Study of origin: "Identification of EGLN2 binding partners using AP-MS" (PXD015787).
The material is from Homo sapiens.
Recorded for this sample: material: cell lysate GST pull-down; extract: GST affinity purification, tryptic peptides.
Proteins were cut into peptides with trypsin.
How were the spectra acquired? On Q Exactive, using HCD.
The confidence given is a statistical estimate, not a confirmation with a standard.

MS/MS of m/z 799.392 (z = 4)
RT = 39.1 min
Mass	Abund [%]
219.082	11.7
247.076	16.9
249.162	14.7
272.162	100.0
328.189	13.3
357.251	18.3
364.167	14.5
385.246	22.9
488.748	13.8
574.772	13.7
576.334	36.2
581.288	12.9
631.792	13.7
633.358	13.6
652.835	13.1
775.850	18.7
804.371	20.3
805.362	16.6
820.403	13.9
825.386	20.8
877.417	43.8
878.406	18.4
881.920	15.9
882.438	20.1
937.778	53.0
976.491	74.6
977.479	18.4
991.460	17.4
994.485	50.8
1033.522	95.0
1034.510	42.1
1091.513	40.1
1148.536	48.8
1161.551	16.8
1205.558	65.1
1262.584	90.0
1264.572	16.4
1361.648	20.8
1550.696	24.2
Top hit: TLGLYGK[Carbamidomethyl]DQQEAALVDMVNDGVEDLRC[Carbamidomethyl]K 20%; else TLGLYGKD[Carbamidomethyl]QQEAALVDMVNDGVEDLRC[Carbamidomethyl]K 10%; else anything else 70%
Peak identities under the best match:
219.082 → internal DM-28
247.076 → internal DM
272.162 → b3
328.189 → internal LVD
357.251 → a4
385.246 → b4
488.748 → y8^2
576.334 → y4
581.288 → b10^2
775.850 → y13^2
820.403 → y6
825.386 → y14^2
881.920 → y15^2
976.491 → y8
1033.522 → b9
1091.513 → y9
1205.558 → y10
1361.648 → b12
1550.696 → y13